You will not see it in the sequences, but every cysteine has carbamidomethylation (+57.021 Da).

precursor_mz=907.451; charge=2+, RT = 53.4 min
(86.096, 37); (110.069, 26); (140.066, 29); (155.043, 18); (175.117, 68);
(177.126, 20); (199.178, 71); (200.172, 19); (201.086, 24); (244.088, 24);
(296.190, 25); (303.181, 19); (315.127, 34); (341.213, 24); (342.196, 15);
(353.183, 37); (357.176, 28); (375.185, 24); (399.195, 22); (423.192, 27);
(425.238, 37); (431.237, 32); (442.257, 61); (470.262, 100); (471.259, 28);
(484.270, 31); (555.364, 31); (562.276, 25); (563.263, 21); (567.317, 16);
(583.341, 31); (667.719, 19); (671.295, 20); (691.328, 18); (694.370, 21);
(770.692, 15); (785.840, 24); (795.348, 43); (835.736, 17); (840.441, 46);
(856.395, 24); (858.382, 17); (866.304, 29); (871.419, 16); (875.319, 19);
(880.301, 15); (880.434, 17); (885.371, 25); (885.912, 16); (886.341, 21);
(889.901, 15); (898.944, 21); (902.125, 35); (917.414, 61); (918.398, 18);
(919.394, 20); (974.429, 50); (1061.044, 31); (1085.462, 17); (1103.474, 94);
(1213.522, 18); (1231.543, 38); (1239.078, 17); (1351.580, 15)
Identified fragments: 470.26 is b4, 1103.47 is y9, 199.18 is a2, 175.12 is y1, 917.41 is y7, 974.43 is y8, 840.44 is b7, 1231.54 is y10, 86.10 is Imm-L/I, 315.13 is internal QEG, 431.24 is y3, 583.34 is b5, 357.18 is internal INE, 562.28 is y4, 341.21 is b3, 785.84 is y13-NH3++, 898.94 is precursor-NH3++, 694.37 is b6-NH3, 303.18 is y2, 691.33 is y5, 1213.52 is y10-H2O, 1085.46 is y9-H2O, 880.43 is b8-NH3
What it could be: {"LINELQEGPEEMQQR": "probable, 90%"}
Mods: none | Calculated monoisotopic mass: 1812.8676 Da | Intensity explained: 48% | Backbone bonds with an ion: 11 of 14 | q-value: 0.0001 | Protein match: Elongation factor 2 (tef2, I3R1H0) | Location: 153-167 | Organism: Haloferax mediterranei | Neutral mass: 1812.887 Da

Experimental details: Taxonomy: Haloferax mediterranei ATCC 33500. Sample conditions: strain: R-4 (ATCC 33500); material: membrane fraction (detergent micelles); genotype: wild type; treatment: anaerobic with 50 mM nitrate (denitrifying); time: 6 days anaerobic incubation; medium: 20% salt water with 0.5% yeast extract; extract: Triton X-100 solubilised membrane proteins; method: reversed-phase peptide LC, positive ESI QTOF, Auto MS/MS. Digestion enzyme: trypsin. Fragmentation was carried out by CID.